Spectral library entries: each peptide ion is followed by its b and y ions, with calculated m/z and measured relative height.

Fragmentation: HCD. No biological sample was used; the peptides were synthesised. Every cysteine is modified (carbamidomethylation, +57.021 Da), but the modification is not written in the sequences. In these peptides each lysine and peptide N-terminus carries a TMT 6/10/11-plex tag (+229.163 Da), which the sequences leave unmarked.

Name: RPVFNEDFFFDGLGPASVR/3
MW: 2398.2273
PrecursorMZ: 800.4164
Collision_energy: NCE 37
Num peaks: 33
175.119 12 y1
265.158 3 y5(2+)
274.187 2 y2
291.700 1 b3(2+)
361.219 3 y3
365.234 2 b4(2+)
386.271 6 b1
422.256 5 b5(2+)
432.257 3 y4
486.777 7 b6(2+)
529.309 11 y5
544.290 100 b7(2+)
582.393 1 b3
586.331 29 y6
617.825 24 b8(2+)
691.359 12 b9(2+)
699.415 5 y7
729.461 1 b4
756.436 44 y8
764.893 3 b10(2+)
822.406 11 b11(2+)
843.504 2 b5
850.917 7 b12(2+)
871.463 20 y9
907.459 2 b13(2+)
935.970 2 b14(2+)
972.546 2 b6
1018.532 17 y10
1087.573 16 b7
1165.600 6 y11
1234.642 5 b8
1312.668 4 y12
1381.710 2 b9

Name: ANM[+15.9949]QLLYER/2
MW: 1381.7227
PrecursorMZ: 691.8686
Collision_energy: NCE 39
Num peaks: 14
175.119 100 y1
290.658 5 y4(2+)
301.207 37 b1
304.162 13 y2
415.250 22 b2
467.225 11 y3
562.286 9 b3
580.309 8 y4
690.344 12 b4
693.393 12 y5
803.428 10 b5
821.452 13 y6
916.512 8 b6
1079.576 5 b7

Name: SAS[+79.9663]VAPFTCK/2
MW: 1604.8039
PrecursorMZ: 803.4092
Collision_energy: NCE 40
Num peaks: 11
317.202 73 b1
376.276 59 y1
388.239 37 b2
441.241 3 y5(2+)
536.306 38 y2
637.354 45 y3
725.343 11 b5
784.422 15 y4
881.475 100 y5
952.512 28 y6
1051.581 7 y7

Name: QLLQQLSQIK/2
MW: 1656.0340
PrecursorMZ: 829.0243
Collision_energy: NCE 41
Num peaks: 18
358.229 100 b1
376.276 97 y1
471.313 72 b2
489.360 23 y2
584.397 47 b3
617.418 13 y3
704.450 31 y4
712.456 36 b4
817.534 17 y5
840.514 35 b5
945.593 11 y6
953.598 13 b6
1040.630 9 b7
1073.652 7 y7
1168.689 7 b8
1186.736 5 y8
1281.773 2 b9
1299.820 5 y9

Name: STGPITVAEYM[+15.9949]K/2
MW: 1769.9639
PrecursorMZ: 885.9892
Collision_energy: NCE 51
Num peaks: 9
317.202 89 b1
376.276 36 y1
418.250 64 b2
475.271 100 b3
572.324 16 b4
685.408 45 b5
786.456 39 b6
885.524 11 b7
956.561 5 b8

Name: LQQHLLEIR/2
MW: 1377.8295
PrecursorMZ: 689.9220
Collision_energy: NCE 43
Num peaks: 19
175.119 68 y1
288.203 100 y2
343.254 40 b1
368.719 77 b4(2+)
417.246 9 y3
425.261 31 b5(2+)
471.313 45 b2
481.803 11 b6(2+)
530.330 12 y4
546.324 12 b7(2+)
599.371 79 b3
643.414 13 y5
736.430 53 b4
780.473 15 y6
849.514 18 b5
908.531 10 y7
962.598 8 b6
1036.590 18 y8
1091.641 8 b7

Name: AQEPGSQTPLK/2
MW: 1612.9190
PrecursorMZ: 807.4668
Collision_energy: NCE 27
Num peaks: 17
301.207 18 b1
376.276 31 y1
429.266 18 b2
528.816 8 y8(2+)
558.308 100 b3
586.413 46 y3
655.361 4 b4
657.367 4 y10(2+)
687.460 14 y4
712.383 4 b5
815.519 5 y5
902.551 8 y6
927.473 10 b7
1028.521 19 b8
1056.625 59 y8
1185.668 7 y9
1238.658 13 b10

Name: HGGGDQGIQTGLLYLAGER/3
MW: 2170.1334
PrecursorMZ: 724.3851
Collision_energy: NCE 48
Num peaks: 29
175.119 72 y1
184.118 13 b1(2+)
212.629 19 b2(2+)
241.140 33 b3(2+)
269.650 33 b4(2+)
304.162 7 y2
327.164 95 b5(2+)
361.183 21 y3
367.229 86 b1
391.193 44 b6(2+)
419.704 66 b7(2+)
424.251 23 b2
432.220 30 y4
476.246 3 b8(2+)
481.272 21 b3
496.282 7 y9(2+)
538.294 26 b4
540.275 2 b9(2+)
545.304 24 y5
653.320 100 b5
708.367 25 y6
781.379 31 b6
821.452 17 y7
838.401 61 b7
934.536 4 y8
951.485 10 b8
991.557 13 y9
1092.605 9 y10
1220.663 4 y11

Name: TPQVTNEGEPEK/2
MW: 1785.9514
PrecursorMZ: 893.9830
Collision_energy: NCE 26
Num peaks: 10
331.218 100 b1
376.276 33 y1
602.371 89 y3
655.398 22 b4
728.878 67 y11(2+)
788.435 22 y5
999.531 11 b7
1132.568 11 y8
1185.595 33 b9
1456.748 33 y11

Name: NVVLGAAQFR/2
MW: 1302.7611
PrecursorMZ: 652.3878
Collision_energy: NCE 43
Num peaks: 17
175.119 59 y1
322.187 13 y2
344.213 100 b1
443.282 71 b2
450.246 5 y3
521.283 6 y4
542.350 54 b3
592.320 4 y5
649.342 18 y6
655.434 18 b4
712.456 37 b5
762.426 19 y7
783.493 27 b6
854.530 12 b7
861.494 18 y8
960.562 10 y9
982.588 2 b8

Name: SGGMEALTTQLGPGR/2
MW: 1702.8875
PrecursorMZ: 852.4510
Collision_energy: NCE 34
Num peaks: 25
175.119 56 y1
317.202 79 b1
329.193 39 y3
374.224 31 b2
386.215 75 y4
431.245 42 b3
499.299 25 y5
562.286 49 b4
627.357 20 y6
691.328 99 b5
728.405 33 y7
762.365 100 b6
829.453 56 y8
875.449 76 b7
942.537 36 y9
976.497 54 b8
1013.574 66 y10
1077.545 24 b9
1142.616 30 y11
1205.603 36 b10
1273.657 14 y12
1318.687 28 b11
1375.709 21 b12
1387.700 31 y14
1529.783 10 b14